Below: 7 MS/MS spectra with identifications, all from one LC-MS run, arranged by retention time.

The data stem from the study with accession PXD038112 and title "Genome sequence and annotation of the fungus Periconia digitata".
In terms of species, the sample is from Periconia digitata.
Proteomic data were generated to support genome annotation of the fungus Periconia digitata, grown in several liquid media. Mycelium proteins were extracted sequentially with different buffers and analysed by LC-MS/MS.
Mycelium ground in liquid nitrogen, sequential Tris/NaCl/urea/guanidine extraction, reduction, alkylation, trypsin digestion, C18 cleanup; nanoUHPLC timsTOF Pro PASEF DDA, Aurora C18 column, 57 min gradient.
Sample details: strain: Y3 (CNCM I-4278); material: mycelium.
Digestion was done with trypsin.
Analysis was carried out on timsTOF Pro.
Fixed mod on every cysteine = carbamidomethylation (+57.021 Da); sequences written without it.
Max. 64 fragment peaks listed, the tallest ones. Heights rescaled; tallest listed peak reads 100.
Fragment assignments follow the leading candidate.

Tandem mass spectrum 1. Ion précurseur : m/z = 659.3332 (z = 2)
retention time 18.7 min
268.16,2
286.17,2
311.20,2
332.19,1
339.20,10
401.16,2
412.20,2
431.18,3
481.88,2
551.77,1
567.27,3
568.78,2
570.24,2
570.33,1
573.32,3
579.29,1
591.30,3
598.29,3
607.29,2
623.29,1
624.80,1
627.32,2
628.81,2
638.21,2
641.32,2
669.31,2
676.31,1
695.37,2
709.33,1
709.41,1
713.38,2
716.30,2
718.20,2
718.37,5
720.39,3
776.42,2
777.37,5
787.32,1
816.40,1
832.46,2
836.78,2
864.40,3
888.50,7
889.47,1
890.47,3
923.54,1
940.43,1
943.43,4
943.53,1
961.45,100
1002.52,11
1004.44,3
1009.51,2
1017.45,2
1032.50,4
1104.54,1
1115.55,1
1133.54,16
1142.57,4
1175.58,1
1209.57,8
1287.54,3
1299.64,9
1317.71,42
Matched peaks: {"676.31": "y6", "777.37": "y7 +T", "864.40": "y8 +S", "961.45": "y9 +P", "1032.50": "y10 +A", "1133.54": "y11 +T", "567.27": "y11^2", "943.43": "y9-H2O", "1115.55": "y11-H2O", "268.16": "b3-H2O", "339.20": "b4-H2O", "431.18": "internal-DSID"}
Rank 1: AITAPSTDSIDAR
Match probability: 90%
Alternative assignments: none close

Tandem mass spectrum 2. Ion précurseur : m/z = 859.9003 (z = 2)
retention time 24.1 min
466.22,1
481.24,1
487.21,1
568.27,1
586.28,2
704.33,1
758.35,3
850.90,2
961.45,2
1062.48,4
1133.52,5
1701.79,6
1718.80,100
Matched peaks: {"466.22": "y4", "961.45": "y8", "1062.48": "y9 +T", "1133.52": "y10 +A", "487.21": "b5", "586.28": "b6 +V", "758.35": "b8 +AT", "568.27": "b6-H2O", "850.90": "prec-H2O^2", "1718.80": "prec"}
Rank 1: SPTNSVATGFYQTSMK
Match probability: 90%
Alternative assignments: none close

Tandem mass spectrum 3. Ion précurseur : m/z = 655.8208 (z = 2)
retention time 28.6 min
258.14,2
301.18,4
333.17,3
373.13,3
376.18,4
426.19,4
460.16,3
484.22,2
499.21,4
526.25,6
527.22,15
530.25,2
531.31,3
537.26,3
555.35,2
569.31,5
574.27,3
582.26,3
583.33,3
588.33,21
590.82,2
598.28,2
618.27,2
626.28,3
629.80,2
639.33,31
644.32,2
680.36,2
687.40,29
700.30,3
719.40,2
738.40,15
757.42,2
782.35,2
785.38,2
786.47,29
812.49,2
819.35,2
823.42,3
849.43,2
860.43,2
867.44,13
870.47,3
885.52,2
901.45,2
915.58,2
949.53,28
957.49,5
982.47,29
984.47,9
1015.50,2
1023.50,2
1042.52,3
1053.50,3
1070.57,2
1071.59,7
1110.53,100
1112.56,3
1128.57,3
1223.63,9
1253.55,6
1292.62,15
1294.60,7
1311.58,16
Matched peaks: {"526.25": "y4", "639.33": "y5 +L", "738.40": "y6 +V", "867.44": "y7 +E", "982.47": "y8 +D", "1053.50": "y9 +A", "1110.53": "y10 +G", "258.14": "b3 +SLG", "849.43": "y7-H2O", "426.19": "b5-H2O", "373.13": "internal-GADE"}
Rank 1: SLGADEVLDYTK
Match probability: 99%
Alternative assignments: none close

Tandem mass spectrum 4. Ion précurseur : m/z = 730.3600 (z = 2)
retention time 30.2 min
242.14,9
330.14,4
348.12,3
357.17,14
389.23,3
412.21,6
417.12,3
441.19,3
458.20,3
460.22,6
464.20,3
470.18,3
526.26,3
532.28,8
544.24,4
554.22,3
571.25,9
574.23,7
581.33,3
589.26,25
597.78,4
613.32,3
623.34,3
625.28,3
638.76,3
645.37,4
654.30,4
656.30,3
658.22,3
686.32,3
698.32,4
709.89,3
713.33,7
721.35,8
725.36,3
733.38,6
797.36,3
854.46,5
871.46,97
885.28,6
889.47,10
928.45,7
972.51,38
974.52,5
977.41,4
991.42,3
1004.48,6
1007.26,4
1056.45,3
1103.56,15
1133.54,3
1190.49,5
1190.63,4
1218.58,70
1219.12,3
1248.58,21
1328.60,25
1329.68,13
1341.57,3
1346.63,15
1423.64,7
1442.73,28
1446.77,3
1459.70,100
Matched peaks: {"532.28": "y4", "645.37": "y5 +L", "871.46": "y7 +PE", "972.51": "y8 +T", "1103.56": "y9 +M", "1218.58": "y10 +D", "1346.63": "y11 +Q", "242.14": "b2 +IQ", "357.17": "b3 +D", "589.26": "b5 +MT", "686.32": "b6 +P", "928.45": "b8 +EL", "1328.60": "y11-H2O", "571.25": "b5-H2O", "797.36": "b7-H2O", "721.35": "prec-H2O^2", "348.12": "internal-DMT", "725.36": "internal-PELWQA"}
Rank 1: IQDMTPELWQAK
Match probability: 99%
Alternative assignments: none close

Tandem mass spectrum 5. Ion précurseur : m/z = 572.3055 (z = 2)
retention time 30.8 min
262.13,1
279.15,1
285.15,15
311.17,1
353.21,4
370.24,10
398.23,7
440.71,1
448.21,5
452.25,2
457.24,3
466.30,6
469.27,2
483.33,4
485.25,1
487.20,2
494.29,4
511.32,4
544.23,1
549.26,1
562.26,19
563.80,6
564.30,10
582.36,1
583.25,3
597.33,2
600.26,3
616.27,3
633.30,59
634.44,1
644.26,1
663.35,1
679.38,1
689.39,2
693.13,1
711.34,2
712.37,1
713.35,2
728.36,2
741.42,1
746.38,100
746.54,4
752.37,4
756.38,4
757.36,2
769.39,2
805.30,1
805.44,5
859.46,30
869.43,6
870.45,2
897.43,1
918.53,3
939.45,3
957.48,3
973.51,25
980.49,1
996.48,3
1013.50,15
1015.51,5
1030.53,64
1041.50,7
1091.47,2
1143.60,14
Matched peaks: {"448.21": "y3 +WDK", "562.26": "y4 +N", "633.30": "y5 +A", "746.38": "y6 +L", "859.46": "y7 +I", "973.51": "y8 +N", "1030.53": "y9 +G", "285.15": "b3 +IGN", "398.23": "b4 +I", "511.32": "b5 +L", "582.36": "b6 +A", "616.27": "y5-NH3", "728.36": "y6-H2O", "1013.50": "y9-NH3", "494.29": "b5-NH3", "679.38": "b7-NH3", "980.49": "b9-NH3", "370.24": "a4", "483.33": "a5", "563.80": "prec-NH3^2", "1143.60": "prec", "485.25": "internal-LANW"}
Rank 1: IGNILANWDK
Match probability: 99%
Alternative assignments: none close

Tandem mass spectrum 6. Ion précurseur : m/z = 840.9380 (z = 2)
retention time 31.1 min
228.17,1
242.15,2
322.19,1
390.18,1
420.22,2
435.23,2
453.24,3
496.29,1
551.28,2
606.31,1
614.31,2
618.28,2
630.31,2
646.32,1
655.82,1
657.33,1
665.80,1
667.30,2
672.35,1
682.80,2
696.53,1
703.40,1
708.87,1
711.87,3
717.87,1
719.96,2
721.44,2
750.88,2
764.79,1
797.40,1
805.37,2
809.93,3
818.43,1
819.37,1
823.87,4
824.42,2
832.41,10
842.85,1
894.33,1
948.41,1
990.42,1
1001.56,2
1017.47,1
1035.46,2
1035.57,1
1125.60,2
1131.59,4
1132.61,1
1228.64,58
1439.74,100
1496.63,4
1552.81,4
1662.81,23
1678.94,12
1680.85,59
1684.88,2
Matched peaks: {"1131.59": "y11", "1228.64": "y12 +P", "1439.74": "y14 +PN", "1552.81": "y15 +L", "242.15": "b2 +QL", "453.24": "b4 +PN", "606.31": "y12-NH3^2", "711.87": "y14-NH3^2", "435.23": "b4-H2O"}
Rank 1: QLPNPPGSVNNFLAGR
Match probability: 90%
Alternative assignments: none close

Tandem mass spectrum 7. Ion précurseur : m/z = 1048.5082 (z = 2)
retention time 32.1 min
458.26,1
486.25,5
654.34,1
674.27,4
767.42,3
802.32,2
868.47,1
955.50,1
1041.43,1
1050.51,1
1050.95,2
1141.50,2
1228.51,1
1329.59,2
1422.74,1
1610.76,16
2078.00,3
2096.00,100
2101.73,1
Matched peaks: {"674.27": "y6", "802.32": "y7 +Q", "1141.50": "y10 +PIE", "1228.51": "y11 +S", "1329.59": "y12 +T", "1610.76": "y15 +PAL", "486.25": "b5", "654.34": "b7 +PA", "767.42": "b8 +L", "868.47": "b9 +T", "955.50": "b10 +S", "1422.74": "b14", "458.26": "a5", "2096.00": "prec"}
Rank 1: VESGIPALTSPIEQPDDGDR
Match probability: 90%
Alternative assignments: none close